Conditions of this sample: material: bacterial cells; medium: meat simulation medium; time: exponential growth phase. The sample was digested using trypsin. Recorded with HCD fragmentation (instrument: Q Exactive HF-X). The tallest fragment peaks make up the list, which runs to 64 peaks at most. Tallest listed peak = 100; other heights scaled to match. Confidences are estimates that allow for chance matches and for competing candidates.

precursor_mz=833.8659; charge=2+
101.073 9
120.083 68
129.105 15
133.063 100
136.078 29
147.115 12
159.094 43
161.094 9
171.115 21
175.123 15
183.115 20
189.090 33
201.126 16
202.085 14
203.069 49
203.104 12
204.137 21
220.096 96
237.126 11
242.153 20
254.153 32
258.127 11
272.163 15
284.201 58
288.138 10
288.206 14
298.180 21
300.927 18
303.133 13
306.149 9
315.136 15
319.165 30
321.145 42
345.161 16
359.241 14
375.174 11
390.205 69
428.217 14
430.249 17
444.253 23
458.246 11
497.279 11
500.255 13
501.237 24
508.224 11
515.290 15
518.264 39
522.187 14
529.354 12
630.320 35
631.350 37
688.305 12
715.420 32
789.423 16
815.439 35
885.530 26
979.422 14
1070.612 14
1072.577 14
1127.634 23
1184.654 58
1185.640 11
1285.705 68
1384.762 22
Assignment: ISAWYDNEYGFTSN (high, 99%)
Modifications: none | Formula: C76H99N17O26 | Error: +13.5 ppm | Explained intensity: 40% | Bonds covered: 7 of 13 | Specificity: one end was not made by the enzyme
Marked peaks: 120.08 is imm F, 133.06 is y1, 136.08 is imm Y, 159.09 is imm W, 183.12 is b2-H2O, 201.13 is b2, 202.09 is y2-H2O, 203.07 is y2-NH3, 220.10 is y2, 254.15 is b3-H2O, 272.16 is b3, 288.14 is int GFT-H2O, 303.13 is y3-H2O, 306.15 is int GFT, 321.15 is y3, 345.16 is int SAW, 430.25 is a4, 458.25 is b4, 508.22 is int SAWY, 522.19 is int YDNE, 688.31 is y6, 979.42 is b8